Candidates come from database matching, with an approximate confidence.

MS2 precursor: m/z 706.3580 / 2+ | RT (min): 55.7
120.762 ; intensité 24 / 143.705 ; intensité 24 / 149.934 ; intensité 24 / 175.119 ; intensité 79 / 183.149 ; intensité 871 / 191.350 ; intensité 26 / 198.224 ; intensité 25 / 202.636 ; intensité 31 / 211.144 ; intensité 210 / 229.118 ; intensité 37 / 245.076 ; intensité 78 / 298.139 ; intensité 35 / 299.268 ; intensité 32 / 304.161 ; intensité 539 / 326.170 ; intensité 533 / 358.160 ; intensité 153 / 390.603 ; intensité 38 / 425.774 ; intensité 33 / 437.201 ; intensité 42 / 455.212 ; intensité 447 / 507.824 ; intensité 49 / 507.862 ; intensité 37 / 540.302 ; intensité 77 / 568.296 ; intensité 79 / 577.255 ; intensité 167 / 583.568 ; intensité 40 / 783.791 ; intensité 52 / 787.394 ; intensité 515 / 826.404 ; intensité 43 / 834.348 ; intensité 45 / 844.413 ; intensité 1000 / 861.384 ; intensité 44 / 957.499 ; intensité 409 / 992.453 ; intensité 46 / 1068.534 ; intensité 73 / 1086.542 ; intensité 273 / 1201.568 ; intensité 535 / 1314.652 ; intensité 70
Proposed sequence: PIDELGPIGTDER
Confidence: confident, 99%
Other contenders: none in contention
Modifications: none
Chemical formula: C60H98N16O23
Calculated monoisotopic mass: 1410.6991 Da
Precursor error: +1.7 ppm
Cleavages seen: 9 of 12
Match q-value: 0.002
Assigned peaks: y1 175.119 | a2 183.149 | b2 211.144 | int. ID 229.118 | int. DE 245.076 | y2 304.161 | b3 326.170 | int. IDE 358.160 | b4-H2O 437.201 | b4 455.212 | a5 540.302 | b5 568.296 | y5 577.255 | y7 787.394 | y8-H2O 826.404 | y8 844.413 | y9 957.499 | y10-H2O 1068.534 | y10 1086.542 | y11 1201.568 | y12 1314.652

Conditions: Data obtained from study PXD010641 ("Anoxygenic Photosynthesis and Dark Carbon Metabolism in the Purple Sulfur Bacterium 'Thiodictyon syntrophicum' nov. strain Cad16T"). The sample material stems from Candidatus Thiodictyon syntrophicum str. Cad16. The sample: strain: Cad16T; genome: GCA_002813775.1; material: cells from in situ dialysis bag culture; medium: autotrophic Pfennig's medium II; setting: Lake Cadagno chemocline, in situ. Digest: trypsin. Precursors were fragmented using HCD; instrument: Q Exactive.